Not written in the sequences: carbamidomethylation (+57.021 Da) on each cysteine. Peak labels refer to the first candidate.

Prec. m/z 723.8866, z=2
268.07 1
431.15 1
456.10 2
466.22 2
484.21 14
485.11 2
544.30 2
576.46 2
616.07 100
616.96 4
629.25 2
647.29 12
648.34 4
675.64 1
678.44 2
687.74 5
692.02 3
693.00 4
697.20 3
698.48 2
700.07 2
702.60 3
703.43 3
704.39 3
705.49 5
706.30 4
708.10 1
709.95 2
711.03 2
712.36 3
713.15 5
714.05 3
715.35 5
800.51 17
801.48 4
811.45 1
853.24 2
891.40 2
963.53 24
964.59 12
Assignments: 800.51 y7 | 963.53 y8 | 616.07 y11++ | 484.21 b5 | 647.29 b6 | 466.22 b5-H2O | 629.25 b6-H2O | 485.11 b5 M+1 | 648.34 b6 M+1 | 801.48 y7 M+1 | 964.59 y8 M+1
Peptide: TDPGIYPSQEVLK
Conf.: 90%
Formula: C65H103N15O22
Monoisotopic mass: 1445.7402 Da
Precursor error: +12.7 ppm
Explained intensity: 72%
Bond coverage: 3 of 12
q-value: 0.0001
Order not shown by the fragments: T1-D2, P3-I5, P7-K13

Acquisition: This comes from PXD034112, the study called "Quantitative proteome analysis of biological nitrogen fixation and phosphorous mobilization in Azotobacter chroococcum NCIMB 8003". Label-free quantitative proteomics of the free-living diazotroph Azotobacter chroococcum grown under nitrogen-fixing (diazotrophic) and/or phosphorus-mobilizing conditions. Cells were sampled at matched growth and consumption rates to compare proteome changes between conditions. The dataset was later reanalysed to test how statistical methods affect functional enrichment. enzyme=trypsin. Spectra were acquired by CID fragmentation; the instrument was Orbitrap Fusion. The fragment scans are low resolution (about ±0.5 m/z).